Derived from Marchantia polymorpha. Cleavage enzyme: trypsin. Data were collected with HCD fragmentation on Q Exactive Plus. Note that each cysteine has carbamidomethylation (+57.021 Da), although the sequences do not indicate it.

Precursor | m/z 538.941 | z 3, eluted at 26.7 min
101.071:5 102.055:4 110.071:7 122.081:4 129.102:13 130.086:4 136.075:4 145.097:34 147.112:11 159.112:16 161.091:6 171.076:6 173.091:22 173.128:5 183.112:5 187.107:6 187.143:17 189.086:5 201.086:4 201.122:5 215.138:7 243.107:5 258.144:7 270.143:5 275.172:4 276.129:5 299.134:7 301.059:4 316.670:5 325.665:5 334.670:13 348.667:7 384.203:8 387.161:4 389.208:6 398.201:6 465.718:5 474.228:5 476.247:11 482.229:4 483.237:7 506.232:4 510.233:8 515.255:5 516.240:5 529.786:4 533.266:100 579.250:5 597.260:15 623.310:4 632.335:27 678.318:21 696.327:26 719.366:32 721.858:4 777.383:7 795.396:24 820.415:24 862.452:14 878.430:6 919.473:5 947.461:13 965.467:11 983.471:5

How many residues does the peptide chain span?
Residue count: 16.

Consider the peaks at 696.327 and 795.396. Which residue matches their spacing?
Here the gap is 99.069, a match for valine (V) with its residue mass of 99.068.

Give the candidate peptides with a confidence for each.
TAEAHSVVTSVGSNQK [firm, 99%]

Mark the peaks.
  101.071 immonium Q
  102.055 immonium E
  110.071 immonium H
  129.102 y(1)-H2O
  130.086 y(1)-NH3
  145.097 a(2)
  147.112 y(1)
  159.112 int(SV-CO)
  161.091 int(TS-CO)
  171.076 int(TS-H2O)
  173.091 b(2)
  173.128 int(VT-CO)
  183.112 int(VT-H2O)
  187.107 int(SV)
  189.086 int(TS)
  201.086 int(AE)
  201.122 int(VT)
  243.107 int(NQ)
  258.144 y(2)-NH3
  275.172 y(2)
  299.134 b(6)++
  316.670 y(6)++
  348.667 b(7)++
  387.161 int(GSNQ)
  389.208 y(3)
  398.201 b(8)++
  476.247 y(4)
  483.237 b(10)-H2O++
  510.233 b(5)
  515.255 y(5)-H2O
  516.240 y(5)-NH3
  533.266 y(5)
  579.250 b(6)-H2O
  597.260 b(6)
  632.335 y(6)
  678.318 b(7)-H2O
  696.327 b(7)
  719.366 y(7)
  721.858 y(14)++
  777.383 b(8)-H2O
  795.396 b(8)
  820.415 y(8)
  878.430 b(9)-H2O
  919.473 y(9)
  965.467 b(10)-H2O
  983.471 b(10)

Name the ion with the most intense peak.
At m/z 533.266 the ion is y(5), which denotes the last 5 residues (GSNQK), charge 1+.

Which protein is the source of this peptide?
ubiquitinyl hydrolase 1 (AXG93_3128s1050, A0A176WDZ8), residues 974 to 989.

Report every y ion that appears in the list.
y1, y2, y3, y4, y5, y6, y7, y8, y9 and y14.

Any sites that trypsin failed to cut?
Missed sites: 0.